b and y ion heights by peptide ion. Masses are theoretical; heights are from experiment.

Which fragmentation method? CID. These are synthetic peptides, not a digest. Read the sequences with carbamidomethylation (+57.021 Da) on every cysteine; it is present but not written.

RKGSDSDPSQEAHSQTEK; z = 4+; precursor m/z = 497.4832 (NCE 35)
143.105 / 1 b2^2
147.113 / 1 y1
171.616 / 1 b3^2
182.099 / 1 b5^3
189.105 / 1 y3^2
211.110 / 1 b6^3
215.132 / 1 b4^2
267.468 / 1 y7^3
272.646 / 7 b5^2
276.155 / 1 y2
281.803 / 1 b8^3
285.203 / 2 b2
310.482 / 1 y8^3
316.162 / 2 b6^2
342.225 / 2 b3
353.500 / 1 b10^3
365.180 / 11 y6^2
373.675 / 55 b7^2
377.203 / 1 y3
382.179 / 1 y10^3
396.514 / 2 b11^3
400.698 / 16 y7^2
414.530 / 45 y11^3
420.193 / 1 b12^3
422.201 / 2 b8^2
429.257 / 2 b4
452.872 / 2 y12^3
465.717 / 6 b9^2
465.880 / 6 b13^3
481.883 / 1 y13^3
505.262 / 1 y4
529.747 / 5 b10^2
537.577 / 1 b15^3
544.284 / 5 b5
549.236 / 1 y15^3
568.243 / 1 y16^3
571.259 / 2 b16^3
572.765 / 8 y10^2
592.294 / 10 y5
594.268 / 15 b11^2
610.942 / 1 y17^3
614.273 / 3 b17^3
621.291 / 100 y11^2
629.787 / 5 b12^2
631.316 / 3 b6
678.805 / 7 y12^2
698.316 / 1 b13^2
722.321 / 11 y13^2
729.353 / 9 y6
741.832 / 1 b14^2
746.343 / 18 b7
779.834 / 1 y14^2
800.390 / 3 y7
805.861 / 2 b15^2
823.350 / 1 y15^2
843.396 / 1 b8
856.385 / 1 b16^2
929.432 / 2 y8
930.428 / 1 b9
1057.491 / 1 y9
1058.486 / 1 b10
1144.523 / 1 y10
1241.576 / 1 y11
1258.566 / 1 b12

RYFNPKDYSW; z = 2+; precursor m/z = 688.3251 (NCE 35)
205.097 / 5 y1
292.129 / 19 y2
320.172 / 3 b2
339.672 / 2 b5^2
398.187 / 1 y6^2
403.719 / 2 b6^2
455.193 / 6 y3
455.209 / 6 y7^2
461.233 / 23 b7^2
467.240 / 12 b3
528.743 / 11 y8^2
542.764 / 30 b8^2
570.219 / 2 y4
581.283 / 100 b4
586.280 / 23 b9^2
610.275 / 1 y9^2
678.336 / 5 b5
698.314 / 2 y5
795.367 / 27 y6
806.431 / 40 b6
909.410 / 3 y7
921.458 / 41 b7
1056.479 / 1 y8
1084.521 / 14 b8
1171.553 / 3 b9
1219.542 / 2 y9

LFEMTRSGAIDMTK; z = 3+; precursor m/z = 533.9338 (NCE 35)
190.104 / 1 y3^2
248.160 / 1 y2
261.160 / 10 b2
304.160 / 1 y5^2
368.189 / 1 y7^2
379.201 / 1 y3
389.699 / 2 b6^2
390.202 / 4 b3
411.705 / 1 y8^2
433.215 / 1 b7^2
461.726 / 1 b8^2
494.228 / 2 y4
497.245 / 2 b9^2
521.243 / 2 b4
540.279 / 3 y10^2
553.787 / 1 b10^2
605.800 / 15 y11^2
607.312 / 6 y5
611.300 / 1 b11^2
622.291 / 1 b5
670.321 / 100 y12^2
678.349 / 2 y6
727.344 / 1 b13^2
735.371 / 2 y7
743.855 / 16 y13^2
778.392 / 1 b6
822.403 / 2 y8
865.424 / 1 b7
922.445 / 1 b8
978.504 / 1 y9
993.482 / 1 b9

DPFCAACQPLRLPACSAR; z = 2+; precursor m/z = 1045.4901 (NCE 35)
333.188 / 1 y3
360.155 / 1 b3
493.219 / 1 y4
520.186 / 2 b4
522.293 / 1 y9^2
564.256 / 1 y5
591.223 / 1 b5
634.848 / 1 y11^2
658.797 / 1 b11^2
661.309 / 15 y6
662.260 / 4 b6
714.864 / 2 y12^2
750.382 / 2 y13^2
774.393 / 10 y7
785.901 / 2 y14^2
799.384 / 1 b14^2
822.291 / 5 b7
865.916 / 8 y15^2
922.916 / 1 b16^2
930.494 / 9 y8
939.450 / 100 y16^2
950.349 / 5 b8
958.434 / 6 b17^2
1140.631 / 2 y10
1160.486 / 1 b10
1268.689 / 1 y11
1316.587 / 3 b11
1428.720 / 1 y12
1429.672 / 5 b12
1499.757 / 1 y13
1570.794 / 1 y14
1597.761 / 1 b14
1730.825 / 1 y15
1757.792 / 1 b15
1844.824 / 1 b16
1915.861 / 6 b17

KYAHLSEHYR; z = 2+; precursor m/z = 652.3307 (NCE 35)
292.166 / 2 b2
307.176 / 1 b5^2
338.182 / 4 y2
346.162 / 3 y5^2
363.203 / 4 b3
415.214 / 1 b7^2
471.233 / 22 y7^2
475.241 / 23 y3
500.262 / 16 b4
506.752 / 33 y8^2
565.275 / 4 b9^2
588.283 / 100 y9^2
604.284 / 22 y4
613.346 / 32 b5
691.316 / 64 y5
700.378 / 2 b6
804.400 / 43 y6
829.420 / 16 b7
941.459 / 34 y7
966.479 / 6 b8
1012.496 / 30 y8
1129.542 / 11 b9
1175.559 / 10 y9

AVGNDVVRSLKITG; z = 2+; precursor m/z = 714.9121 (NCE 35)
228.134 / 1 b3
290.171 / 2 y3
342.177 / 1 b4
406.225 / 1 b8^2
418.266 / 7 y4
437.279 / 1 y8^2
449.741 / 1 b9^2
457.204 / 4 b5
486.814 / 1 y9^2
506.283 / 2 b10^2
531.350 / 2 y5
544.327 / 1 y10^2
556.273 / 3 b6
570.330 / 9 b11^2
601.349 / 3 y11^2
618.382 / 40 y6
626.872 / 100 b12^2
629.859 / 18 y12^2
655.341 / 6 b7
677.396 / 40 b13^2
679.394 / 4 y13^2
774.483 / 7 y7
811.442 / 7 b8
873.552 / 7 y8
898.474 / 4 b9
972.620 / 7 y9
1011.558 / 49 b10
1087.647 / 2 y10
1139.653 / 17 b11
1201.690 / 1 y11
1252.737 / 1 b12
1258.711 / 3 y12

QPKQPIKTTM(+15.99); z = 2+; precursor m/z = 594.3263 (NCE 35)
166.053 / 1 y1
226.119 / 2 b2
267.101 / 8 y2
346.708 / 1 b6^2
354.214 / 4 b3
368.149 / 10 y3
417.723 / 1 y7^2
461.279 / 3 b8^2
481.771 / 100 y8^2
482.272 / 100 b4
496.244 / 30 y4
511.803 / 34 b9^2
530.297 / 14 y9^2
579.325 / 15 b5
609.328 / 1 y5
692.409 / 8 b6
706.380 / 41 y6
820.504 / 3 b7
834.439 / 9 y7
921.552 / 2 b8
962.534 / 11 y8
1022.599 / 32 b9
1059.587 / 1 y9

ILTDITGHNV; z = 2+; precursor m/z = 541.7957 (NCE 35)
227.175 / 29 b2
232.129 / 3 y2
264.132 / 1 y5^2
320.674 / 1 y6^2
328.223 / 10 b3
369.188 / 5 y3
378.188 / 1 y7^2
426.210 / 33 y4
426.235 / 33 b8^2
428.712 / 13 y8^2
443.250 / 17 b4
483.256 / 38 b9^2
485.254 / 5 y9^2
527.257 / 47 y5
556.334 / 14 b5
640.341 / 14 y6
657.382 / 13 b6
714.403 / 1 b7
755.368 / 16 y7
851.462 / 4 b8
856.416 / 100 y8
965.505 / 5 b9
969.500 / 4 y9

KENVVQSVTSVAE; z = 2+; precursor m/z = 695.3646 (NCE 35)
219.098 / 15 y2
258.145 / 6 b2
318.166 / 4 y3
372.188 / 2 b3
393.211 / 1 b7^2
405.198 / 7 y4
442.745 / 4 b8^2
471.256 / 28 b4
493.269 / 4 b9^2
506.246 / 29 y5
536.785 / 9 b10^2
570.325 / 49 b5
586.320 / 19 b11^2
605.314 / 9 y6
621.838 / 100 b12^2
698.383 / 2 b6
785.415 / 10 b7
820.405 / 35 y8
884.484 / 48 b8
919.473 / 26 y9
985.531 / 28 b9
1018.542 / 1 y10
1072.563 / 13 b10
1132.584 / 2 y11
1171.632 / 57 b11
1242.669 / 7 b12
1261.627 / 5 y12

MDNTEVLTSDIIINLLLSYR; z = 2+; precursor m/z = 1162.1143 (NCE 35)
338.182 / 3 y2
425.214 / 45 y3
462.165 / 6 b4
538.298 / 40 y4
591.208 / 9 b5
651.382 / 50 y5
690.276 / 13 b6
710.414 / 12 y12^2
764.466 / 31 y6
803.360 / 3 b7
817.480 / 19 y14^2
867.014 / 18 y15^2
878.509 / 79 y7
904.408 / 12 b8
931.535 / 19 y16^2
982.059 / 10 y17^2
991.440 / 100 b9
991.594 / 100 y8
1039.081 / 8 y18^2
1096.594 / 12 y19^2
1104.678 / 84 y9
1106.467 / 45 b10
1217.762 / 25 y10
1219.551 / 20 b11
1332.635 / 67 b12
1332.789 / 67 y11
1419.821 / 61 y12
1445.719 / 18 b13
1520.868 / 73 y13
1559.762 / 8 b14
1633.952 / 47 y14
1672.846 / 15 b15
1733.021 / 9 y15
1785.930 / 8 b16
1899.014 / 23 b17
1963.111 / 2 y17
1986.046 / 2 b18

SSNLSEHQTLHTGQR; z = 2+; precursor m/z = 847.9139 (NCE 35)
289.114 / 4 b3
303.178 / 2 y2
360.199 / 12 y3
402.198 / 9 b4
442.199 / 1 b8^2
461.247 / 48 y4
489.230 / 4 b5
539.281 / 23 y9^2
598.306 / 92 y5
603.802 / 6 y10^2
618.273 / 8 b6
647.318 / 23 y11^2
668.318 / 4 b12^2
703.860 / 16 y12^2
711.390 / 29 y6
755.332 / 35 b7
760.858 / 27 b14^2
760.882 / 27 y13^2
804.398 / 18 y14^2
812.437 / 90 y7
883.390 / 36 b8
940.496 / 71 y8
984.438 / 17 b9
1077.555 / 100 y9
1097.522 / 44 b10
1206.597 / 33 y10
1234.581 / 33 b11
1293.629 / 41 y11
1335.629 / 8 b12
1392.650 / 4 b13
1406.714 / 2 y12
1520.709 / 13 b14
1520.756 / 13 y13

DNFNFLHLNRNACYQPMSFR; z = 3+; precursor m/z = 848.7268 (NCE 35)
270.634 / 1 y4^2
319.160 / 1 y5^2
322.187 / 2 y2
377.146 / 4 b3
383.189 / 2 y6^2
409.219 / 6 y3
491.188 / 4 b4
501.246 / 2 b8^2
540.260 / 2 y4
558.267 / 3 b9^2
580.255 / 1 y9^2
636.318 / 10 b10^2
637.276 / 51 y10^2
637.313 / 51 y5
638.257 / 30 b5
693.339 / 13 b11^2
715.327 / 21 y11^2
728.858 / 11 b12^2
751.341 / 7 b6
765.371 / 14 y6
772.348 / 71 y12^2
808.873 / 14 b13^2
828.890 / 33 y13^2
888.400 / 15 b7
890.405 / 14 b14^2
928.435 / 19 y7
953.962 / 25 y15^2
954.434 / 100 b15^2
1001.484 / 13 b8
1002.960 / 14 b16^2
1068.481 / 3 b17^2
1088.465 / 17 y8
1111.997 / 1 b18^2
1115.527 / 5 b9
1158.052 / 8 y18^2
1159.502 / 12 y9
1215.073 / 1 y19^2
1271.628 / 2 b10
1273.545 / 5 y10
1385.671 / 1 b11
1429.646 / 1 y11
1456.708 / 1 b12
1543.689 / 1 y12
1779.802 / 1 b14

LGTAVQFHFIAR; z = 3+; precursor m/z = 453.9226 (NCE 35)
171.113 / 13 b2
175.119 / 5 y1
246.156 / 3 y2
272.160 / 10 b3
322.187 / 5 y5^2
343.198 / 4 b4
359.240 / 10 y3
395.722 / 16 y6^2
427.730 / 3 b8^2
442.266 / 35 b5
459.751 / 27 y7^2
501.264 / 2 b9^2
506.309 / 18 y4
509.285 / 94 y8^2
544.804 / 86 y9^2
557.806 / 4 b10^2
570.325 / 1 b6
593.324 / 2 b11^2
595.327 / 100 y10^2
623.838 / 66 y11^2
643.367 / 6 y5
717.393 / 1 b7
790.436 / 2 y6
918.494 / 1 y7
1017.563 / 1 y8